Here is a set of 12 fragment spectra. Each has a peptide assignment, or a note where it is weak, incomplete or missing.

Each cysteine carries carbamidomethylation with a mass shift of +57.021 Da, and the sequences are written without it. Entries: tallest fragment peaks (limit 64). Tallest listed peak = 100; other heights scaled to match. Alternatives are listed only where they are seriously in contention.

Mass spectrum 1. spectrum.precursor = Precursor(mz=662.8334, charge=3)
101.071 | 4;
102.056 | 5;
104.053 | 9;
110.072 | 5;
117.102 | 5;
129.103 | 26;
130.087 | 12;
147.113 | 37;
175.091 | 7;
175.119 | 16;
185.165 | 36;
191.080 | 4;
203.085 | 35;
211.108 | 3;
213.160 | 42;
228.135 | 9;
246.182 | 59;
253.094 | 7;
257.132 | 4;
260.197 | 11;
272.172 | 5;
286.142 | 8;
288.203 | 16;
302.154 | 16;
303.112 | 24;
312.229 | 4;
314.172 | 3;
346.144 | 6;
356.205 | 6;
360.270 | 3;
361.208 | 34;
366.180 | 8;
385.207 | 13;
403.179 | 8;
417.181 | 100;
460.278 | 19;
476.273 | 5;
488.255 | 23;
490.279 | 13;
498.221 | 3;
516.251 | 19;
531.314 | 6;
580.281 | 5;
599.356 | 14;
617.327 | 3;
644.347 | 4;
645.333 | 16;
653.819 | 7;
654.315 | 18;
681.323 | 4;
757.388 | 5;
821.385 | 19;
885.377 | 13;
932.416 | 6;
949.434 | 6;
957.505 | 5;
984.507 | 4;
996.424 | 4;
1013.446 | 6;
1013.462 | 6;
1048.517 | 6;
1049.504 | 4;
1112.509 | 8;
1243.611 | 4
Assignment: none found

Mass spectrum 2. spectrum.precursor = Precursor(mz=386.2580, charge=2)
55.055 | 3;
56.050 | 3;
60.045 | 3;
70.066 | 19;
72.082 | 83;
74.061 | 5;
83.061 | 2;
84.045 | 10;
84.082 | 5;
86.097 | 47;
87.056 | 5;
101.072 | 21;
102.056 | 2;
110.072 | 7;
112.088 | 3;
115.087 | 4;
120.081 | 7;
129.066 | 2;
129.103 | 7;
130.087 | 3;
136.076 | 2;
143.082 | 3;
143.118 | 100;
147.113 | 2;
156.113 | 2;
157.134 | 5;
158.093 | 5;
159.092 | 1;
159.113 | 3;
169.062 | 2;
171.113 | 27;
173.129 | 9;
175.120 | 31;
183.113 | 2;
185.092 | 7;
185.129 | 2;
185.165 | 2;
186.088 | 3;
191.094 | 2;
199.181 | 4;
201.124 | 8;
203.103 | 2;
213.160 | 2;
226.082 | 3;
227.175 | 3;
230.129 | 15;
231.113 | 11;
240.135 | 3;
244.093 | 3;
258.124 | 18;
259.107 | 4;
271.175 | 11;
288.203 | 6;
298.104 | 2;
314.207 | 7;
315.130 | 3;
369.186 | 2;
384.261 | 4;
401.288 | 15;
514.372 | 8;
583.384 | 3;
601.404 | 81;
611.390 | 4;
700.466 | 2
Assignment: AVSLLLR (fairly confident, 95%)
Explained peaks:
- 60.045: immonium S
- 72.082: immonium V
- 86.097: immonium L/I
- 112.088: immonium R-NH3
- 143.118: a2
- 158.093: y1-NH3
- 171.113: b2
- 173.129: int. SL-CO
- 175.120: y1
- 183.113: int. SL-H2O
- 199.181: int. LL-CO
- 201.124: int. SL
- 227.175: int. LL
- 240.135: b3-H2O
- 271.175: y2-NH3
- 288.203: y2
- 314.207: int. SLL
- 384.261: y3-NH3
- 401.288: y3
- 514.372: y4
- 601.404: y5

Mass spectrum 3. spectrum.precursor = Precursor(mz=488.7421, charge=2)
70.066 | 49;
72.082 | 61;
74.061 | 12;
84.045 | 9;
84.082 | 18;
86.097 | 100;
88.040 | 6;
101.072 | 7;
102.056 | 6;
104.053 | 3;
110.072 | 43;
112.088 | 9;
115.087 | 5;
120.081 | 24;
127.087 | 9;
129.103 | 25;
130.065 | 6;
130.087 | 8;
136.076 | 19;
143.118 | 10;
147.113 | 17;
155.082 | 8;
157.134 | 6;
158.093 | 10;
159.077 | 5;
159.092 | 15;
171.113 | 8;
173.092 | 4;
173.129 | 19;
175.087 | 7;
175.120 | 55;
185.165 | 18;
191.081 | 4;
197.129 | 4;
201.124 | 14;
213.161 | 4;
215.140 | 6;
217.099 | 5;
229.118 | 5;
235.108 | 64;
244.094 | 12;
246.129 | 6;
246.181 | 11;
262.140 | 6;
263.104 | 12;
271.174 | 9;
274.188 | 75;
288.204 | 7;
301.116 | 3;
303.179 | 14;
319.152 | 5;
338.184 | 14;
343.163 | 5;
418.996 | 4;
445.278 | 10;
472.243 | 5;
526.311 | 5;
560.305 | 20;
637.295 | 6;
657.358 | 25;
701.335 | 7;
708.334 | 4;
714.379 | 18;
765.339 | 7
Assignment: none found

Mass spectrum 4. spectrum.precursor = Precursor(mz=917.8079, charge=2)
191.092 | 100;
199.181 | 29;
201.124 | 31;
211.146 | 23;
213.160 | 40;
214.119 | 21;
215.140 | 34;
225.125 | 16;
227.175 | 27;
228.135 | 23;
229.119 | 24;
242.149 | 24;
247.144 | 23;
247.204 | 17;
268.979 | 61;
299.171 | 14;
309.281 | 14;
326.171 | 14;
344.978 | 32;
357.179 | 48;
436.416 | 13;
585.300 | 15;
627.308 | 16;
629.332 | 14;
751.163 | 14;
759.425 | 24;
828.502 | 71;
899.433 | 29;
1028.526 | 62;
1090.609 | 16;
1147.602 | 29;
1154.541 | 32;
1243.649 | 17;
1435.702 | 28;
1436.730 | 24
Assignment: no peptide assigned

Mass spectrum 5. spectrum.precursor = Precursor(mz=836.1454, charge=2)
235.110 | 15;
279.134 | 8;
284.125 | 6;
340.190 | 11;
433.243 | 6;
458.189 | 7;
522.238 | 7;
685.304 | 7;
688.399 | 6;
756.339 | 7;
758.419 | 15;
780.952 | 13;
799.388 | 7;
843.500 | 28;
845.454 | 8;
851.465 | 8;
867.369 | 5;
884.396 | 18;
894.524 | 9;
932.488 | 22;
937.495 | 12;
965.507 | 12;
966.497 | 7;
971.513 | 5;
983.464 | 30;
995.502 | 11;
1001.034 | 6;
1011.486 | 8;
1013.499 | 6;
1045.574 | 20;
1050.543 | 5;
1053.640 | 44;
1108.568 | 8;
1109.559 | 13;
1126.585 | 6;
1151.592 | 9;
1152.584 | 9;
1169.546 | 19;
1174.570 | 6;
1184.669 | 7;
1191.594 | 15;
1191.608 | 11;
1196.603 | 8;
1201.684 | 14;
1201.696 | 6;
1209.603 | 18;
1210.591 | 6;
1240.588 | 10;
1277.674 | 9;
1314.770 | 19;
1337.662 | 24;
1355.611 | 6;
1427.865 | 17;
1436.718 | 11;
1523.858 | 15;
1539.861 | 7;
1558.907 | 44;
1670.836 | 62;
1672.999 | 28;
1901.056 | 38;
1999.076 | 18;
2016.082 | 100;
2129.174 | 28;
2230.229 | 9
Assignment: unidentified

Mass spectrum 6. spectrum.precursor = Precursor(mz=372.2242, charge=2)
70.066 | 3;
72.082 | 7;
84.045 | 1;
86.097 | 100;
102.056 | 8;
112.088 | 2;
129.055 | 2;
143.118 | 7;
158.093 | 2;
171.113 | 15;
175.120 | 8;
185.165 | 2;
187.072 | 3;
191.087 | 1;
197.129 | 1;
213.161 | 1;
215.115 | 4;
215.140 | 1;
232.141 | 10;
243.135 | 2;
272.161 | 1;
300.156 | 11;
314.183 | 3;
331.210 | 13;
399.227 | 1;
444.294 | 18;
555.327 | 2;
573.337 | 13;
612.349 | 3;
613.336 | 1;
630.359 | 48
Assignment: LGELVGR (fairly confident, 95%)
Explained peaks:
- 72.082: immonium V
- 84.045: immonium E-H2O
- 86.097: immonium L/I
- 102.056: immonium E
- 112.088: immonium R-NH3
- 143.118: a2
- 158.093: y1-NH3
- 171.113: b2
- 175.120: y1
- 185.165: int. LV-CO
- 187.072: int. GE
- 213.161: int. LV
- 215.115: y2-NH3
- 215.140: int. EL-CO
- 232.141: y2
- 243.135: int. EL
- 272.161: a3
- 300.156: b3
- 314.183: y3-NH3
- 331.210: y3
- 399.227: int. GELV
- 444.294: y4
- 555.327: y5-H2O
- 573.337: y5
- 612.349: y6-H2O
- 613.336: y6-NH3
- 630.359: y6

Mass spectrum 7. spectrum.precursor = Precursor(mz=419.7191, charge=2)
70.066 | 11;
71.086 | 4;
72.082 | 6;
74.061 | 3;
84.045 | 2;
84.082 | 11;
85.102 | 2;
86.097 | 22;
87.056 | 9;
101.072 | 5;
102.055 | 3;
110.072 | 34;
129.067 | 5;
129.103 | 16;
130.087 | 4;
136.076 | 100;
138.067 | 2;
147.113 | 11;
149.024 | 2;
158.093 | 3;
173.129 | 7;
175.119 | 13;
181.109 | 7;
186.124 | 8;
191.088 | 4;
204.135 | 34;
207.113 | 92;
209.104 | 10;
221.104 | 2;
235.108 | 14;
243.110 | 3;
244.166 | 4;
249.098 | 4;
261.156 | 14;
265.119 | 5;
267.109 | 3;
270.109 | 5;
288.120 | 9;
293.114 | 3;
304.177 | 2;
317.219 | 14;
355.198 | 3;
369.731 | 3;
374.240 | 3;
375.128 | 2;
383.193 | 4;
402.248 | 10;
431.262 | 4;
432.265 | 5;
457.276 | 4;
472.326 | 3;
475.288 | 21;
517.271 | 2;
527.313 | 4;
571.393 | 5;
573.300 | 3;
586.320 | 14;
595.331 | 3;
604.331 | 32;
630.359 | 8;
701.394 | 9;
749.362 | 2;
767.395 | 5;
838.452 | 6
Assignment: AYEGTLGK (fairly confident, 95%)
Explained peaks:
- 74.061: immonium T
- 84.045: immonium E-H2O
- 84.082: immonium K-NH3
- 86.097: immonium L/I
- 102.055: immonium E
- 129.103: y1-H2O
- 130.087: y1-NH3
- 136.076: immonium Y
- 147.113: y1
- 186.124: y2-H2O
- 204.135: y2
- 207.113: a2
- 235.108: b2
- 265.119: int. YE-CO
- 270.109: int. EGT-H2O
- 288.120: int. EGT
- 293.114: int. YE
- 317.219: y3
- 457.276: y5-H2O
- 475.288: y5
- 586.320: y6-H2O
- 604.331: y6
- 767.395: y7

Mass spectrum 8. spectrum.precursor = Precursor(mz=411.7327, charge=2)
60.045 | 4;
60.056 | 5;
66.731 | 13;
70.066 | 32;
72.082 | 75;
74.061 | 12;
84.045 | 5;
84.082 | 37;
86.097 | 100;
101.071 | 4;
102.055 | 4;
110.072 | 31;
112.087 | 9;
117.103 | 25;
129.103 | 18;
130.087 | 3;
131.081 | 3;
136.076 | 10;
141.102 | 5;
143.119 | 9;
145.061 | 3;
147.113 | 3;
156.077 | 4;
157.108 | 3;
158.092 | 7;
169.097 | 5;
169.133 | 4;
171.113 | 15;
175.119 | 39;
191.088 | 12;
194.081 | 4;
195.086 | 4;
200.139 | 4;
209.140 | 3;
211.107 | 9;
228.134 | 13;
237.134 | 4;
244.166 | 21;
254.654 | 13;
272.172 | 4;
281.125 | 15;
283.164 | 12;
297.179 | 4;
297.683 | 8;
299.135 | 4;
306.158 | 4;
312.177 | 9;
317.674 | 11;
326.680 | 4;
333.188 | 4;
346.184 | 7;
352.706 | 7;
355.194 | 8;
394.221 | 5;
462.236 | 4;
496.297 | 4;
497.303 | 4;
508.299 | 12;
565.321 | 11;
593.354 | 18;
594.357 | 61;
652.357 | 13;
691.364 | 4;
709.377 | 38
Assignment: LGSGPVHR (fairly confident, 90%)
Explained peaks:
- 60.045: immonium S
- 70.066: immonium P
- 72.082: immonium V
- 86.097: immonium L/I
- 110.072: immonium H
- 112.087: immonium R-NH3
- 143.119: a2
- 145.061: int. GS
- 157.108: y1-H2O
- 158.092: y1-NH3
- 171.113: b2
- 175.119: y1
- 209.140: int. VH-CO
- 237.134: int. VH
- 254.654: y4^2
- 283.164: y5^2
- 299.135: int. GSGP
- 312.177: y2
- 317.674: y6-H2O^2
- 326.680: y6^2
- 346.184: y7-H2O^2
- 355.194: y7^2
- 394.221: y3-NH3
- 508.299: y4
- 565.321: y5
- 652.357: y6
- 691.364: y7-H2O
- 709.377: y7

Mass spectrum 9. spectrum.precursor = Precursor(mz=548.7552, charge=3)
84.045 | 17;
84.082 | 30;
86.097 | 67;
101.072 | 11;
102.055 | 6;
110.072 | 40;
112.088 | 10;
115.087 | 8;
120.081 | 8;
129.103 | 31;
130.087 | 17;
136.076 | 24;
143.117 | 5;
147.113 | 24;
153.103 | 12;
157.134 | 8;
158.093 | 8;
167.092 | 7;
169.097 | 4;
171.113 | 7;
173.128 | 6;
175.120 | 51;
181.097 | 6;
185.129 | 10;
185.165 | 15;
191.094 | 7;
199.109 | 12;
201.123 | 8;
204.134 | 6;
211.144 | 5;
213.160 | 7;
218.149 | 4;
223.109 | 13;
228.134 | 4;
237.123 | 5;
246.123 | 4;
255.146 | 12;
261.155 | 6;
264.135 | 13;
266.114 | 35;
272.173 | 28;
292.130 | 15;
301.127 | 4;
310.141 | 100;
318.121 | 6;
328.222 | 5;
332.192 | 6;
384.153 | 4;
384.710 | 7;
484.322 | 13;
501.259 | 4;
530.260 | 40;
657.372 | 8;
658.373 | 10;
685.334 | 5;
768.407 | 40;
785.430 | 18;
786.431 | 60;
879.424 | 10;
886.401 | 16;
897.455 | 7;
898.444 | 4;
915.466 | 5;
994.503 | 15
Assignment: unidentified

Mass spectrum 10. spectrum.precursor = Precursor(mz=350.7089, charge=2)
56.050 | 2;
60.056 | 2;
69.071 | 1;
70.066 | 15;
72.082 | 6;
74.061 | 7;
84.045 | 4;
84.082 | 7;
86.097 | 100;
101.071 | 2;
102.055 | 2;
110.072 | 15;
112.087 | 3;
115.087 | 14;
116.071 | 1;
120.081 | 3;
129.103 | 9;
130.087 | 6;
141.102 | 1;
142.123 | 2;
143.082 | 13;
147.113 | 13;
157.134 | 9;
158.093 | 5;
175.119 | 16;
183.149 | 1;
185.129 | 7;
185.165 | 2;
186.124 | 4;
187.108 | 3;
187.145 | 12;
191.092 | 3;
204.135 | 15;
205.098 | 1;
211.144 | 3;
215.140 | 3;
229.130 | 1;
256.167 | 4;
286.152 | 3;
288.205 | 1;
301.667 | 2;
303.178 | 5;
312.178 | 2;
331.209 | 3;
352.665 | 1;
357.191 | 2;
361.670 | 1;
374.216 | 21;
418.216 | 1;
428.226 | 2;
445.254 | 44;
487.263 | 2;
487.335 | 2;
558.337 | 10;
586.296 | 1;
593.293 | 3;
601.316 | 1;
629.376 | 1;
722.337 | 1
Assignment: AAIAAGAR (fairly confident, 95%)
Explained peaks:
- 86.097: immonium L/I
- 112.087: immonium R-NH3
- 115.087: a2
- 143.082: b2
- 157.134: int. AI-CO
- 158.093: y1-NH3
- 175.119: y1
- 185.129: int. AI
- 229.130: y2-NH3
- 256.167: b3
- 286.152: y3-NH3
- 303.178: y3
- 357.191: y4-NH3
- 374.216: y4
- 428.226: y5-NH3
- 445.254: y5
- 558.337: y6
- 629.376: y7

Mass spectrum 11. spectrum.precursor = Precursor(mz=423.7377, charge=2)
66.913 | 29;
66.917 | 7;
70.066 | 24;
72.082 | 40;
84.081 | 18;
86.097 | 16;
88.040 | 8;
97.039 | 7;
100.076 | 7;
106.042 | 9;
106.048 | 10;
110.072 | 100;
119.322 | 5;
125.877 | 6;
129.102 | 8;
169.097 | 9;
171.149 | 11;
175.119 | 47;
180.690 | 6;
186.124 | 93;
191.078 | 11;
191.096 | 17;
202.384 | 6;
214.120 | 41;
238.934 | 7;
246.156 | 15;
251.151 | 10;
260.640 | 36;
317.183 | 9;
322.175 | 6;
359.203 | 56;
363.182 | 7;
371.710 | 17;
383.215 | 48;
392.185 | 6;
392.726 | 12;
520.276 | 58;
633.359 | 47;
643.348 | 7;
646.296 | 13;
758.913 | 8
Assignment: NVLHHAR (fairly confident, 85%)
Explained peaks:
- 72.082: immonium V
- 86.097: immonium L/I
- 110.072: immonium H
- 175.119: y1
- 186.124: a2
- 214.120: b2
- 246.156: y2
- 251.151: int. LH
- 260.640: y4^2
- 317.183: y5^2
- 383.215: y3
- 520.276: y4
- 633.359: y5

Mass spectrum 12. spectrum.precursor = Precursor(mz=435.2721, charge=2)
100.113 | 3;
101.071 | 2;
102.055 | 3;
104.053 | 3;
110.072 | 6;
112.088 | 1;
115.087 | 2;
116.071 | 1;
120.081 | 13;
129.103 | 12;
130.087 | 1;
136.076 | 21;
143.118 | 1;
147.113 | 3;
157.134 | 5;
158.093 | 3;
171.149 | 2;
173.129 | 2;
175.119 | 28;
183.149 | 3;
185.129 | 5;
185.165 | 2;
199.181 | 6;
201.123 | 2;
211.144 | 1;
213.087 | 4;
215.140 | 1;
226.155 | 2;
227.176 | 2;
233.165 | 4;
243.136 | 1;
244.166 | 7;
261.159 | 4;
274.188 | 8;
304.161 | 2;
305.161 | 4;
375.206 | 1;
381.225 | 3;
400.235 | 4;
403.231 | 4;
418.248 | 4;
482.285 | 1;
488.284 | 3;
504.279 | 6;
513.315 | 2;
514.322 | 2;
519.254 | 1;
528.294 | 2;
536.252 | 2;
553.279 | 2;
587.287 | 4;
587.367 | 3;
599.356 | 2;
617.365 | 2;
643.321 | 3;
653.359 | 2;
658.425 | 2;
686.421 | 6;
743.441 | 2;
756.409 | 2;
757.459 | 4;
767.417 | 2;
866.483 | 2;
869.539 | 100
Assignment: none found

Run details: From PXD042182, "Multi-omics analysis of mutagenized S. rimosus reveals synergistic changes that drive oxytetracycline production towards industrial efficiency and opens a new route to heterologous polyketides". In terms of species, the sample is from Streptomyces rimosus subsp. rimosus. The peptides come from proteins digested with trypsin. Spectrometer: Q Exactive HF. Note that fragments of known charge are reported as if singly charged.